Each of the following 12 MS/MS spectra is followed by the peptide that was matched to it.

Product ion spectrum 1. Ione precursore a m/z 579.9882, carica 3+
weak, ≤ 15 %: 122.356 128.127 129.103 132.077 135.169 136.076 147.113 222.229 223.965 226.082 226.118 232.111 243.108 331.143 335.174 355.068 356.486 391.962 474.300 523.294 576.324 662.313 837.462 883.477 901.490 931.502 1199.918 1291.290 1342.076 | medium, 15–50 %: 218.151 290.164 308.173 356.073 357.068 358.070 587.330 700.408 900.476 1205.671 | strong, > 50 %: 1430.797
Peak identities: y5 (587.330) | y6 +I (700.408) | y7 +H (837.462) | y11 (1205.671) | y13 +PQ (1430.797) | b3 +GLH (308.173) | b9 (901.490) | b11(2+) +HI (576.324) | b3-H2O (290.164) | b7-H2O(2+) (335.174) | b9-H2O (883.477) | internal-PQ (226.118)
What it could be: {"GLHPQGPLTHINVAQR": "90%"}
Mods: none; Molecular formula: C76H124N26O21; Share of listed intensity explained: 50%; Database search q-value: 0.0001; Protein: Pyruvate dehydrogenase E1 component subunit alpha (LOC113499844, A0A7E5W6S4)

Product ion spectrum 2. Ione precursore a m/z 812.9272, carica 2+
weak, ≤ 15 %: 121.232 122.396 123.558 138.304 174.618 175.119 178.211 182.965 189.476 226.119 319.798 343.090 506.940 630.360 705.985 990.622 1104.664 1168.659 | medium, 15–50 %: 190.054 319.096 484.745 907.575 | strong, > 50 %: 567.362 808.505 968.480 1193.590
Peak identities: y1 +R (175.119) | y5 (567.362) | y8 +GAI (808.505) | y9 +V (907.575) | y11 +NM(+15.99) (1168.659)
What it could be: {"ENNVNM(+15.99)VGAIPPVVR": "90%"}
Mods: oxidation on M6; Molecular formula: C69H117N21O22S; Share of listed intensity explained: 37%; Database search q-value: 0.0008; Protein: Rho GTPase-activating protein 1 isoform X1 (LOC113508769, A0A7E5X5D4)

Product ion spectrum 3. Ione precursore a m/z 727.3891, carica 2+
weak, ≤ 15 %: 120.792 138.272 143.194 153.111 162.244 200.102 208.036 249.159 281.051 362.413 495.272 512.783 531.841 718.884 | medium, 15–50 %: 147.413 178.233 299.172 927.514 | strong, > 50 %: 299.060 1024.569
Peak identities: y8 (927.514) | y9 +P (1024.569) | y9(2+) (512.783) | b2 +QA (200.102) | b3 +V (299.172) | precursor-NH3(2+) (718.884)
What it could be: {"QAVMPPPSKEEIK": "90%"}
Mods: none; Molecular formula: C64H108N16O20S; Share of listed intensity explained: 48%; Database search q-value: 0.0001; Protein: MICOS complex subunit (LOC113492951, A0A7E5VE27)

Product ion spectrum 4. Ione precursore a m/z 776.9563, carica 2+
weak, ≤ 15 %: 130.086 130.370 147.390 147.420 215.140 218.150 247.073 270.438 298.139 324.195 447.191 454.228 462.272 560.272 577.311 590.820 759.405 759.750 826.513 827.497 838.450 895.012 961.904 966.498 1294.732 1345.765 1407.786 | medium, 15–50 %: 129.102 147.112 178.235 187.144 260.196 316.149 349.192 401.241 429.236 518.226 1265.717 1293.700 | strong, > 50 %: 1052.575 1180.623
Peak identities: y1 +K (147.112) | y2 +L (260.196) | y7 (826.513) | b2 +TL (215.140) | b10 (1052.575) | b11 +Q (1180.623) | b11(2+) (590.820) | b12 +L (1293.700) | y1-H2O (129.102) | y1-NH3 (130.086) | b5-H2O (454.228) | a2 (187.144) | a12 (1265.717)
What it could be: {"TLGAERVPLDQLLK": "90%"}
Mods: none; Molecular formula: C69H121N19O21; Share of listed intensity explained: 51%; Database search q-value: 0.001; Protein: Glyoxylate reductase/hydroxypyruvate reductase (LOC113497316, A0A7E5VWY3)

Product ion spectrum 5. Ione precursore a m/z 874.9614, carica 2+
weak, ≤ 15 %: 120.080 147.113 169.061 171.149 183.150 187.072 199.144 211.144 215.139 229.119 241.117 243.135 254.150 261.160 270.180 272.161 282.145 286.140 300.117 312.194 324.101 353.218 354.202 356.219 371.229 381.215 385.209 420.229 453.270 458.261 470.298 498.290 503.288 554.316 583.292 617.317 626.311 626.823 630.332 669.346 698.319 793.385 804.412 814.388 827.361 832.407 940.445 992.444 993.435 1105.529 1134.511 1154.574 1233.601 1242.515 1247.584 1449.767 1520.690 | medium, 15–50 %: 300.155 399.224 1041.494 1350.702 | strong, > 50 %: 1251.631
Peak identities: y1 +K (147.113) | y3 +C(+57.02)I (420.229) | y4 +Y (583.292) | y5 +D (698.319) | y6 +E (827.361) | y7 +L (940.445) | y8 +T (1041.494) | y9 +L (1154.574) | y10 +P (1251.631) | y11 +V (1350.702) | y12 +V (1449.767) | b2 +EG (187.072) | b3 +I (300.155) | b4 +V (399.224) | b5 +V (498.290) | y10-H2O(2+) (617.317) | b2-H2O (169.061) | b3-H2O (282.145) | b4-H2O (381.215) | a3 (272.161) | a4 (371.229) | a5 (470.298) | internal-VV-CO (171.149) | internal-PL-CO (183.150) | internal-VV (199.144) | internal-PL (211.144) | internal-LT (215.139) | internal-LE (243.135) | internal-GIV (270.180) | internal-PLT (312.194) | internal-YC(+57.02) (324.101) | internal-PLTLE (554.316) | internal-PLTLED (669.346)
What it could be: {"EGIVVPLTLEDYC(+57.02)IK": "99%"}
Mods: carbamidomethylation on C13; Molecular formula: C79H129N17O25S; Share of listed intensity explained: 80%; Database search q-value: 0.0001

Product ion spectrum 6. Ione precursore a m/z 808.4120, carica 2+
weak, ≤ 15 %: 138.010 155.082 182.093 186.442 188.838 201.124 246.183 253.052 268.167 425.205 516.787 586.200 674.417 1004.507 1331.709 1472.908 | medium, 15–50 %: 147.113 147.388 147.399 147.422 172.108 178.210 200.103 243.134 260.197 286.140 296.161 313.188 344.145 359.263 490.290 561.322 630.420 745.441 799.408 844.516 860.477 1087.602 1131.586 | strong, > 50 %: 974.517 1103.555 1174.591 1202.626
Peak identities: y1 +K (147.113) | y2 +L (260.197) | y4 +TE (490.290) | y5 +A (561.322) | y6 +L (674.417) | y8 +AD (860.477) | y9 +N (974.517) | y10 +E (1103.555) | y11 +A (1174.591) | b2 +QA (200.103) | b3 +L (313.188) | b2-H2O (182.093) | b3-NH3 (296.161) | b4-NH3 (425.205) | a2 (172.108) | precursor-H2O(2+) (799.408) | internal-LE (243.134)
What it could be: {"QALEAENADLATELK": "99%"}
Mods: none; Molecular formula: C68H114N18O27; Share of listed intensity explained: 52%; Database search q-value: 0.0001; Protein: Myosin heavy chain, non-muscle isoform X1 (LOC113492215, A0A7E5VAS2)

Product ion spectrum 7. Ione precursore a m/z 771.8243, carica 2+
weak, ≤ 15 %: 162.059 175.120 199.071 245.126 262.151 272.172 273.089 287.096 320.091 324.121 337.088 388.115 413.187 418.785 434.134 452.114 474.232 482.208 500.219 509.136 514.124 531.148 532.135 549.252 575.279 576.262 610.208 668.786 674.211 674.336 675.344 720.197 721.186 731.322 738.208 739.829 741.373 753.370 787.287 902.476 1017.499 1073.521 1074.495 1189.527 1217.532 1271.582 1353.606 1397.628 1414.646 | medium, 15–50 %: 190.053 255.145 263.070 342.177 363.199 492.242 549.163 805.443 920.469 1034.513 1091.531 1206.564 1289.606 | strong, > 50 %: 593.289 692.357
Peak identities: y1 +R (175.120) | y2 +S (262.151) | y3 +T (363.199) | y4 +E (492.242) | y5 +T (593.289) | y6 +V (692.357) | y7 +L (805.443) | y8 +D (920.469) | y9 +N (1034.513) | y10 +G (1091.531) | y11 +D (1206.564) | y12 +M(+15.99) (1353.606) | b1 +(+42.01)-M(+15.99) (190.053) | b2 +M(+15.99) (337.088) | b3 +D (452.114) | b4 +G (509.136) | b6 +ND (738.208) | y2-NH3 (245.126) | y4-H2O (474.232) | y5-H2O (575.279) | y5-NH3 (576.262) | y10-H2O (1073.521) | y10-NH3 (1074.495) | y11-NH3 (1189.527) | y12-NH3(2+) (668.786) | b2-CH4SO (273.089) | b3-CH4SO (388.115) | b6-CH4SO (674.211) | b6-H2O (720.197) | b6-NH3 (721.186) | a1 (162.059) | precursor-CH4SO(2+) (739.829) | internal-M(+15.99)D (263.070) | internal-DGN (287.096) | internal-M(+15.99)DG (320.091) | internal-M(+15.99)DGN (434.134)
What it could be: {"(+42.01)-M(+15.99)M(+15.99)DGNDLVTETSR": "99%"}
Mods: acetylation on the N-terminus, oxidation on M1 and oxidation on M2; Molecular formula: C59H99N17O27S2; Share of listed intensity explained: 78%; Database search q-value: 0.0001

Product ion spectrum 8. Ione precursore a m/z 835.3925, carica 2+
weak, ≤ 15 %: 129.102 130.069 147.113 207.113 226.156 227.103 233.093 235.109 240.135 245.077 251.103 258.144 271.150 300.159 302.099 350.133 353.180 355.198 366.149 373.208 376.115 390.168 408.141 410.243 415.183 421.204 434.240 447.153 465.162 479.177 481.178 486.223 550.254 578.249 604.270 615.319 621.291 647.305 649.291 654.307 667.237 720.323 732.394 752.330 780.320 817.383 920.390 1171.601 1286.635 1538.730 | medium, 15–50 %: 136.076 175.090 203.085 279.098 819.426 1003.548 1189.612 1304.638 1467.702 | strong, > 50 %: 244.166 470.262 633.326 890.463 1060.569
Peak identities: y1 +K (147.113) | y2 +P (244.166) | y3 +E (373.208) | y4 +P (470.262) | y5 +Y (633.326) | y6 +V (732.394) | y7 +S (819.426) | y8 +A (890.463) | y9 +L (1003.548) | y10 +G (1060.569) | y11 +E (1189.612) | y12 +D (1304.638) | y13 +Y (1467.702) | y14 +A (1538.730) | b2 +MA (203.085) | b3 +Y (366.149) | b4 +D (481.178) | b6 +EG (667.237) | b7 +L (780.320) | y1-H2O (129.102) | y2-H2O (226.156) | y3-H2O (355.198) | y5-H2O (615.319) | y11-H2O (1171.601) | y12-H2O (1286.635) | b9-H2O (920.390) | a2 (175.090) | a7 (752.330) | internal-AY-CO (207.113) | internal-PE (227.103) | internal-AY (235.109) | internal-ASV-H2O (240.135) | internal-DE (245.077) | internal-YD-CO (251.103) | internal-ASV (258.144) | internal-YD (279.098) | internal-DEG (302.099) | internal-AYD (350.133) | internal-YPE (390.168) | internal-YDE (408.141) | internal-DEGL (415.183) | internal-YDEG (465.162) | internal-AYDE (479.177) | Y immonium (136.076)
What it could be: {"MAYDEGLASVYPEPK": "99%"}
Mods: none; Molecular formula: C75H112N16O25S; Share of listed intensity explained: 92%; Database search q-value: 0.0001

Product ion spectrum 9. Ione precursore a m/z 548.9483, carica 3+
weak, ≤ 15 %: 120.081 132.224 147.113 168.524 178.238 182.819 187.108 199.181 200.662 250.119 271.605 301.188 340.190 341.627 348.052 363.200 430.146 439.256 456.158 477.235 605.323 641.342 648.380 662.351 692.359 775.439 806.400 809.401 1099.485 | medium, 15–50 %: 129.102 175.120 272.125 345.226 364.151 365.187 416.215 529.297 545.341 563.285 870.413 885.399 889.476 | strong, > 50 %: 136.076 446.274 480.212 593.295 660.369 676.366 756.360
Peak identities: y1 +K (147.113) | y3 +AM(+15.99) (365.187) | y4 +D (480.212) | y5 +I (593.295) | y6 +Y (756.360) | y7 +N (870.413) | b3 +AKY (363.200) | b5 +EA (563.285) | b6 +L (676.366) | b7 +V (775.439) | b8 +N (889.476) | y1-H2O (129.102) | y3-CH4SO (301.188) | y4-CH4SO (416.215) | y5-CH4SO (529.297) | y6-CH4SO (692.359) | y7-CH4SO (806.400) | internal-YEA (364.151) | internal-YEAL (477.235) | Y immonium (136.076)
What it could be: {"AKYEALVNYIDAM(+15.99)K": "99%"}
Mods: oxidation on M13; Molecular formula: C74H117N17O23S; Share of listed intensity explained: 59%; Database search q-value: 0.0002; Protein: Pyrimidodiazepine synthase-like (LOC113501099, A0A7E5WB72)

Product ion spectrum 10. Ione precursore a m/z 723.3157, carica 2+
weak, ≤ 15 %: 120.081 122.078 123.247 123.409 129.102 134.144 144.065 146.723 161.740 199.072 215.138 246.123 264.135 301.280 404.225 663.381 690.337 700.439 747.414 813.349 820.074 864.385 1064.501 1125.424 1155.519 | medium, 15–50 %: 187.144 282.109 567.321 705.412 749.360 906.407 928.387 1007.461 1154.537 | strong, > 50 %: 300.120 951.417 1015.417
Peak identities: y3 +QTR (404.225) | y6 +FM(+15.99)D (813.349) | y7 +D (928.387) | y8 +S (1015.417) | y6-CH4SO (749.360) | y7-CH4SO (864.385) | y8-CH4SO (951.417) | y9-CH4SO (1064.501) | b2-H2O (199.072) | b3-H2O (300.120) | F immonium (120.081)
What it could be: {"DTTISDFM(+15.99)DQTR": "90%"}
Mods: oxidation on M8; Molecular formula: C58H92N16O25S; Share of listed intensity explained: 59%; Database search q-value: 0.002; Protein: E3 SUMO-protein ligase RanBP2-like (LOC113492734, A0A7E5VD10)

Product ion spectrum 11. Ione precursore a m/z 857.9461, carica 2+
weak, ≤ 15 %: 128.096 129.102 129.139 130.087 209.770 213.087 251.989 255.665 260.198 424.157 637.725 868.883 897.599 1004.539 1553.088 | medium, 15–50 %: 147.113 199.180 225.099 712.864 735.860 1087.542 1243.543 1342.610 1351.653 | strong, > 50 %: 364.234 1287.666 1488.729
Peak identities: y1 +K (147.113) | y2 +I (260.198) | y12 (1351.653) | y13 +H (1488.729) | b3 +LIH (364.234) | b11 (1243.543) | b12 +V (1342.610) | y1-H2O (129.102) | y1-NH3 (130.087) | y10-CH4SO (1087.542) | y12-CH4SO (1287.666) | y13-H2O(2+) (735.860) | a2 (199.180) | internal-HS (225.099)
What it could be: {"LIHSIM(+15.99)EEC(+57.02)GGVLIK": "90%"}
Mods: oxidation on M6 and carbamidomethylation on C9; Molecular formula: C74H127N19O23S2; Share of listed intensity explained: 73%; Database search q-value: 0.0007

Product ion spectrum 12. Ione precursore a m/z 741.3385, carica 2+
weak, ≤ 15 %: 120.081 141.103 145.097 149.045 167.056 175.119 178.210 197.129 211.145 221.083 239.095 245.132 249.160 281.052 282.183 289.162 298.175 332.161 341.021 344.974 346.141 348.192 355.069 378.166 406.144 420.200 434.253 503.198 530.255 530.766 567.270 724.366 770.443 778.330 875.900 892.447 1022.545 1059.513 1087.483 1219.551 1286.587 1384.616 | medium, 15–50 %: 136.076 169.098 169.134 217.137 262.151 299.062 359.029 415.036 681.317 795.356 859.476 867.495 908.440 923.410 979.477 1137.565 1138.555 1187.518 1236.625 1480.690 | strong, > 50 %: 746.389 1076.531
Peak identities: y1 +R (175.119) | y2 +N (289.162) | y3 +M (420.200) | y4 +F (567.270) | y5 +N (681.317) | y6 +N (795.356) | y7 +L (908.440) | y8 +A (979.477) | y9 +P (1076.531) | b3 +(-17.03)-QYM (406.144) | b4 +P (503.198) | y6-NH3 (778.330) | y9-NH3 (1059.513) | y9-NH3(2+) (530.255) | internal-PAL (282.183) | F immonium (120.081) | Y immonium (136.076)
What it could be: {"(-17.03)-QYMPALNNFMNR": "99%"}
Mods: cyclisation to pyroglutamate on the N-terminus; Molecular formula: C65H96N18O18S2; Share of listed intensity explained: 37%; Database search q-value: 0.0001; Protein: Exopolyphosphatase PRUNE1 (LOC113491632, A0A7E5V895)

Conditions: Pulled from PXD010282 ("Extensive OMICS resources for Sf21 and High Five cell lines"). Species listed for the study: Spodoptera frugiperda and Trichoplusia ni. Protein cleavage by trypsin. Multiply charged fragments may be listed at their singly charged m/z, since the data were charge-deconvoluted.